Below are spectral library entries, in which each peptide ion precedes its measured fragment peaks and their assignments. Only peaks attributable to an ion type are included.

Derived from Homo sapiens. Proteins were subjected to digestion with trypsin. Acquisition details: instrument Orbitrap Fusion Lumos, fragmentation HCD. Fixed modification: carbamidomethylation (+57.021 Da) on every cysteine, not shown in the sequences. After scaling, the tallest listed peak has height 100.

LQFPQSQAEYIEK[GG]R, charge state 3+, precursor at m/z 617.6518
1. 242.149 (int. 66) b(2)
2. 546.299 (int. 43) y(3)
3. 659.379 (int. 48) y(4)
4. 731.868 (int. 68) y(11)++
5. 805.406 (int. 100) y(12)++
6. 822.446 (int. 41) y(5)
7. 951.488 (int. 39) y(6)
8. 1237.614 (int. 39) y(9)
Probability: 99%

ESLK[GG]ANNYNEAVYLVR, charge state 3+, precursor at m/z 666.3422
1. 175.118 (int. 22) y(1)
2. 199.071 (int. 13) b(2)-H2O
3. 274.187 (int. 13) y(2)
4. 278.113 (int. 12) int. NY
5. 387.273 (int. 22) y(3)
6. 550.336 (int. 100) y(4)
7. 554.294 (int. 16) b(4)-H2O
8. 649.404 (int. 82) y(5)
9. 720.442 (int. 88) y(6)
10. 849.484 (int. 49) y(7)
11. 963.527 (int. 81) y(8)
Probability: 99%

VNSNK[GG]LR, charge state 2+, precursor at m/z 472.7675
1. 175.119 (int. 29) y(1)
2. 197.090 (int. 20) b(2)-NH3
3. 214.118 (int. 25) b(2)
4. 288.201 (int. 19) y(2)
5. 731.418 (int. 100) y(5)
6. 845.454 (int. 55) y(6)
Probability: 95%